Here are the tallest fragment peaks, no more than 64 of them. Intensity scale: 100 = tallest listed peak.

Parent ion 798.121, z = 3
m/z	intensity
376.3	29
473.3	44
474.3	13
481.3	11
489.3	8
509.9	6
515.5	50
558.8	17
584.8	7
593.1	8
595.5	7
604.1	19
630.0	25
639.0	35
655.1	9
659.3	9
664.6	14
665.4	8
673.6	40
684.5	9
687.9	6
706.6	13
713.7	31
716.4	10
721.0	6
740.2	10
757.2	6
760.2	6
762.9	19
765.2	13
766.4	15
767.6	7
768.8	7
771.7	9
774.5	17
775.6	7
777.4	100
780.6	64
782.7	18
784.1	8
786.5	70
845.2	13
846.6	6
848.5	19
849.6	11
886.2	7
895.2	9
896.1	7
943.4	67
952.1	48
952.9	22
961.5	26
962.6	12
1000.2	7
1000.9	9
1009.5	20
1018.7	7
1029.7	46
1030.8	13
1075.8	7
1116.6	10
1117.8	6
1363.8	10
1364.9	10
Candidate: [TMT6plex]-SYLLAALGGNSSPSAK[Acetyl]DIK[TMT6plex] 99%
Modified residues: a TMT 6/10/11-plex tag on the N-terminus, acetylation on K16 and a TMT 6/10/11-plex tag on K19
Elemental formula: C101[13C]8H180N24[15N]2O33
Intensity explained: 49%
Cleavages seen: 12 of 18
Residues the ladder does not order: S1-A5, P13-A15
Labelled peaks: y1 at 376.3 | b7++ at 481.3 | y2 at 489.3 | y7++ or y13+++ at 515.5 | y8++ at 558.8 | b10++ at 595.5 | b11-H2O++ at 630.0 | b11++ at 639.0 | y10++ at 659.3 | b12-H2O++ at 673.6 | y11++ at 687.9 | y12++ at 716.4 | y4 at 774.5 | y4 iso1 at 775.6 | b5 at 777.4 | b6 at 848.5 | b6 iso1 at 849.6 | b16++ at 895.2 | b7 at 961.5 | b7 iso1 at 962.6 | b18-H2O++ at 1000.2 | b18++ at 1009.5 | b8 at 1018.7 | y7 at 1029.7 | y7 iso1 at 1030.8 | b9 at 1075.8 | y8 at 1116.6 | y8 iso1 at 1117.8 | b12 at 1363.8 | b12 iso1 at 1364.9

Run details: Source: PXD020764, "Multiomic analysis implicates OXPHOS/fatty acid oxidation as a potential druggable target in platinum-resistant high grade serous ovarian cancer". Sample source (organism): Homo sapiens. Paired high grade serous ovarian cancer cell lines taken from three patients before and after acquiring platinum resistance were treated with carboplatin (8 and 24 hours) or vehicle, in biological triplicate, and profiled by multiomics to find pathways linked to resistance. These runs are the acetylome of the cell lines, multiplexed as six TMT-10plex groups, each with a pooled bridge channel. The sample: material: cells; health: high grade serous ovarian cancer; extract: acetyl-lysine peptide enrichment (acetylome); multiplexed conditions: cell line pairs (platinum-sensitive and resistant), carboplatin 8 h, 24 h or vehicle, plus bridge channel. The proteins underwent trypsin digestion. The peptide ions were fragmented by CID; the mass spectrometer was Orbitrap Fusion. Expect fragment mass errors of up to 0.5 m/z.